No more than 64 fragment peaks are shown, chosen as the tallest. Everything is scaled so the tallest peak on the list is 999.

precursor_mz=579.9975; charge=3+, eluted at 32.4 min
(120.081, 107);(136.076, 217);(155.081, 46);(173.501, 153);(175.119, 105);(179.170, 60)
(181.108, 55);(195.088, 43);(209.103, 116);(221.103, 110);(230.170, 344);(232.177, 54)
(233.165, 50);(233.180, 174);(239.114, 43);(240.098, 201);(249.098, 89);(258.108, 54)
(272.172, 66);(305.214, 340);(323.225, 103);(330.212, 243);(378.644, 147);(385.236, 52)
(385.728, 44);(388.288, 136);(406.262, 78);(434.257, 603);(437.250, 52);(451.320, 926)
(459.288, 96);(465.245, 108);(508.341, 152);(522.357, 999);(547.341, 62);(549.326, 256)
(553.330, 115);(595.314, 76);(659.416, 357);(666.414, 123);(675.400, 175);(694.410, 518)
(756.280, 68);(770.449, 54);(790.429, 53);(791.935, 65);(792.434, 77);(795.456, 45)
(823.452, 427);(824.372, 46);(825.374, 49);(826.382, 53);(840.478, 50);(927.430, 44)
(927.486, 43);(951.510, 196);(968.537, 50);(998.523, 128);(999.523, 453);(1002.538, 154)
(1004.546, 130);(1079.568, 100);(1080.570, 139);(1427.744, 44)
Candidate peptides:
1. (+304.21)-EFIEQQHAK(+304.21) (confidence 0.98)
Calculated mass: 1736.9707 Da
Precursor error: +0.0 ppm
Explained intensity: 55%
Bonds covered: 7 of 8
Organism: Rattus norvegicus
Observed mass: 1736.971 Da
Interpreted peaks:
ion	m/z
y2	522.357
y1	451.320
b1	434.257
b3	694.410
b4	823.452
y3	659.416
intact tag	305.214
y3++	330.212
EQ-H2O internal	240.098
b5	951.510
a3	666.414
HA internal	209.103
a2	553.330
imm. F	120.081
b6	1079.568
a1	406.262
HA-CO internal	181.108
EQ internal	258.108
y4-NH3	770.449
a4	795.456
y4-NH3++	385.728

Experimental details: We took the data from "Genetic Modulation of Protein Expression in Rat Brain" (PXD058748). The material is from Rattus norvegicus. Sample conditions: material: whole brain. Digest: trypsin. MS/MS on Orbitrap Fusion, fragmentation by HCD.